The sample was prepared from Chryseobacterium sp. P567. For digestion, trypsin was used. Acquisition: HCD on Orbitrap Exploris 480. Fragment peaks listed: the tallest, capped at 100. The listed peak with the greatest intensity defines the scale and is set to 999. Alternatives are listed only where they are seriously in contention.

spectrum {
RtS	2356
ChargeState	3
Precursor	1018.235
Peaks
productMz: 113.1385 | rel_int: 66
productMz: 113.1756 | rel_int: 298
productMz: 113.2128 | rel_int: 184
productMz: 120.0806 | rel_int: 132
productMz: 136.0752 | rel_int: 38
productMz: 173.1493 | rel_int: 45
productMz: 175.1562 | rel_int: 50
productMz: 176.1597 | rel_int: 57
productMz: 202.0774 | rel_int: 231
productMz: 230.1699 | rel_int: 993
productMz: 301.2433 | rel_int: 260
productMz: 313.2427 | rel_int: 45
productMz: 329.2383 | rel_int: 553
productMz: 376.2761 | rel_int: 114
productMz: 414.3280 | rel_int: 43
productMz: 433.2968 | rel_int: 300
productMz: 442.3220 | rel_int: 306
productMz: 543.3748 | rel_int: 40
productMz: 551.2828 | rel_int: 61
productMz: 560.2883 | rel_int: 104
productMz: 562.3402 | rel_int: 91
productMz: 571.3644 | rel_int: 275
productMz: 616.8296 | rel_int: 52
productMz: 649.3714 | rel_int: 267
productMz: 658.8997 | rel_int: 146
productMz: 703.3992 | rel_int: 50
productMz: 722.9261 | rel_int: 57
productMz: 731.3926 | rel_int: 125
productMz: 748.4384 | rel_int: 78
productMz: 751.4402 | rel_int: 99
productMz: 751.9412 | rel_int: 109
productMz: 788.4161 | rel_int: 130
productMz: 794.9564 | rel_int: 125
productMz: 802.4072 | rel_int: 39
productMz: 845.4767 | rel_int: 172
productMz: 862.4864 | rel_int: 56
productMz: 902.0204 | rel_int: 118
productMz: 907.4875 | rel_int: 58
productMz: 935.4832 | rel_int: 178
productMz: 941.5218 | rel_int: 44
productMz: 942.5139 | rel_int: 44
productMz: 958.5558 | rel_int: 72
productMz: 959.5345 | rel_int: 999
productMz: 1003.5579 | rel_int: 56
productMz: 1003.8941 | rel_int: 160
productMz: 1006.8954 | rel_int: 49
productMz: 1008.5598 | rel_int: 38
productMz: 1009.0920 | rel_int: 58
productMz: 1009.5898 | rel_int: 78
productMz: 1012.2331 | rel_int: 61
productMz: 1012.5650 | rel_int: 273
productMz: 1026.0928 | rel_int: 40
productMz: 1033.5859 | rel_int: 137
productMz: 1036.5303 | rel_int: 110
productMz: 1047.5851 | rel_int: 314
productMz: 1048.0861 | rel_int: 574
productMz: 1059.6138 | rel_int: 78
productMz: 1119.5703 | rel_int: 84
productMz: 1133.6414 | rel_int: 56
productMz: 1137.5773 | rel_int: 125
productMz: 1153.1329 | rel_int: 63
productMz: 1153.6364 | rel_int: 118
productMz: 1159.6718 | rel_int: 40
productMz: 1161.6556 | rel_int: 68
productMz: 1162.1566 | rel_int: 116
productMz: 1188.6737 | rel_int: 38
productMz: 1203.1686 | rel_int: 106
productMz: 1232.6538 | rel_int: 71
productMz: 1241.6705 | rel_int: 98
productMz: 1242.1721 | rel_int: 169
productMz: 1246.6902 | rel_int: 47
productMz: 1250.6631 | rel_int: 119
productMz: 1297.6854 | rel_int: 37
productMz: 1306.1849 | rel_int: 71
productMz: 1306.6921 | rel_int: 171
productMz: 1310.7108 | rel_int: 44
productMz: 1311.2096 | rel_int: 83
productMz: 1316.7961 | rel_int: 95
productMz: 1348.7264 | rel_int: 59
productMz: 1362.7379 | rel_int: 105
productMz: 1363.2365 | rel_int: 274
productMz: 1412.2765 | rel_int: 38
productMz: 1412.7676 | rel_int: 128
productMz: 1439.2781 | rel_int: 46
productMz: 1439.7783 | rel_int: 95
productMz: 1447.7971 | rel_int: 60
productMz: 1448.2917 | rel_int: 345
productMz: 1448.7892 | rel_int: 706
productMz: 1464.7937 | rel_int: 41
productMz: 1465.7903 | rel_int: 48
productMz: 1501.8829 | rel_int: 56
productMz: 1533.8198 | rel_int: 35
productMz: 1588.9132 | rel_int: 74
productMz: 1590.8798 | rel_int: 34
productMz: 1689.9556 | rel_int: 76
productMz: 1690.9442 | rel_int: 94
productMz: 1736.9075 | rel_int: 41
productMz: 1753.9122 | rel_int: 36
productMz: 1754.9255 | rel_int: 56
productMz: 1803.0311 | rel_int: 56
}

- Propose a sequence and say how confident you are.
  1. [TMT6plex]-VIEC[Carbamidomethyl]GFTTILTSGQK[TMT6plex]PNVSEGK[TMT6plex] (0.99)

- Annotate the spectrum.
  376.2761 = y1; 433.2968 = y2; 562.3402 = y3; 649.3714 = y4; 748.4384 = y5; 862.4864 = y6; 959.5345 = y7; 1316.7961 = y8; 658.8997 = y8^2+; 722.9261 = y9^2+; 1501.8829 = y10; 751.4402 = y10^2+; 1588.9132 = y11; 794.9564 = y11^2+; 1689.9556 = y12; 845.4767 = y12^2+; 1803.0311 = y13; 902.0204 = y13^2+; 958.5558 = y14^2+; 1009.0920 = y15^2+; 1059.6138 = y16^2+; 1161.6556 = y18^2+; 1241.6705 = y19^2+; 1306.1849 = y20^2+; 1362.7379 = y21^2+; 329.2383 = b1; 442.3220 = b2; 571.3644 = b3; 731.3926 = b4; 788.4161 = b5; 935.4832 = b6; 1036.5303 = b7; 1137.5773 = b8; 1250.6631 = b9; 1464.7937 = b11; 1736.9075 = b14; 1047.5851 = b15^2+; 1153.1329 = b17^2+; 1310.7108 = b20^2+; 941.5218 = y7-H2O; 942.5139 = y7-NH3; 1297.6854 = y20-NH3^2+; 1119.5703 = b8-H2O; 1232.6538 = b9-H2O; 1533.8198 = b12-H2O; 301.2433 = a1; 414.3280 = a2; 543.3748 = a3; 703.3992 = a4; 907.4875 = a6; 1012.2331 = precursor-H2O^3+; 1012.5650 = precursor-NH3^3+; 120.0806 = immonium F; 230.1699 = cleaved tag; 751.9412 = y10^2+ 13C; 1009.5898 = y15^2+ 13C; 1048.0861 = b15^2+ 13C; 1153.6364 = b17^2+ 13C; 1162.1566 = y18^2+ 13C; 1242.1721 = y19^2+ 13C; 1306.6921 = y20^2+ 13C; 1311.2096 = b20^2+ 13C; 1363.2365 = y21^2+ 13C; 1465.7903 = b11 13C

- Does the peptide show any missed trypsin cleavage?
  No site was missed.